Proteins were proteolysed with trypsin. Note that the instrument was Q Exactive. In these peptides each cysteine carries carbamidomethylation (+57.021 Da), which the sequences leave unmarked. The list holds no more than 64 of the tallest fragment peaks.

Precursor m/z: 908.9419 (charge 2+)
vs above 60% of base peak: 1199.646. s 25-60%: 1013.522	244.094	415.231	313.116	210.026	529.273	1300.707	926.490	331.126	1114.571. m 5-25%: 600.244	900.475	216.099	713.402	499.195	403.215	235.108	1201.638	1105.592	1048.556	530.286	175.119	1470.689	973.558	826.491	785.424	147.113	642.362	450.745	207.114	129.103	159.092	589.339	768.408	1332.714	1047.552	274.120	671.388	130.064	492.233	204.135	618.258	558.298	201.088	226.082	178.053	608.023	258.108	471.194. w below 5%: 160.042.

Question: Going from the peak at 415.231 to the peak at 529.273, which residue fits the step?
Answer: The gap equals 114.042 and corresponds to asparagine (N), which has a residue mass of 114.043.

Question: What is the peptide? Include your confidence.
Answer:
- NESWTPEFLALNPNGK (confidence 90%)

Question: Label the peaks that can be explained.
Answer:
1199.646 → y_11
244.094 → b_2
415.231 → y_4
313.116 → b_3-H2O
529.273 → y_5
1300.707 → y_12
331.126 → b_3
600.244 → b_5-H2O
216.099 → a_2
713.402 → y_7
499.195 → b_4-H2O
973.558 → y_9
826.491 → y_8
147.113 → y_1
642.362 → y_6
129.103 → y_1-H2O
159.092 → immonium W
274.120 → int. SW
204.135 → y_2
618.258 → b_5
558.298 → int. PEFLA
226.082 → b_2-H2O

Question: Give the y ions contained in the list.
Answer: y1, y2, y4, y5, y6, y7, y8, y9, y11 and y12.

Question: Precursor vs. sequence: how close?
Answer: The calculated m/z is 908.9469, so the error is -5.5 ppm.

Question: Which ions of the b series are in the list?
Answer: b2, b3 and b5.